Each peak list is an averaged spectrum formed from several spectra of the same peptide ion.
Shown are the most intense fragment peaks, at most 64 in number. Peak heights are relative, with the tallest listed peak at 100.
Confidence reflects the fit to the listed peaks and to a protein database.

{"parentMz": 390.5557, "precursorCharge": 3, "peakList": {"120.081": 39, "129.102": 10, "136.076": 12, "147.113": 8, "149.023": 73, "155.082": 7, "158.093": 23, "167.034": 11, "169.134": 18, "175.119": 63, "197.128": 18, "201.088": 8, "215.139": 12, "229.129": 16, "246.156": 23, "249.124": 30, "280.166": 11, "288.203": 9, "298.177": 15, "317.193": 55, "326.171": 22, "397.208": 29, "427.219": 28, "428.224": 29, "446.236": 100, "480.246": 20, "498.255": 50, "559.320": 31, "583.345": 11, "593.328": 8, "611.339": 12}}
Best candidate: TPVEAIIEAAR
ID confidence: 99%
Other possibilities: none found
Mods: none
Elemental formula: C51H88N14O17
Peaks accounted for: 175.12 y1, 246.16 y2, 317.19 y3, 446.24 y4, 559.32 y5, 280.17 y5(2+), 298.18 b3, 427.22 b4, 498.26 b5, 611.34 b6, 158.09 y1-NH3, 229.13 y2-NH3, 428.22 y4-H2O, 480.25 b5-H2O, 593.33 b6-H2O, 583.35 a6, 169.13 internal-PV-CO, 197.13 internal-PV, 201.09 internal-EA, 326.17 internal-PVE, 397.21 internal-PVEA

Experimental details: Source organism: Escherichia coli. Fragmentation was done with HCD.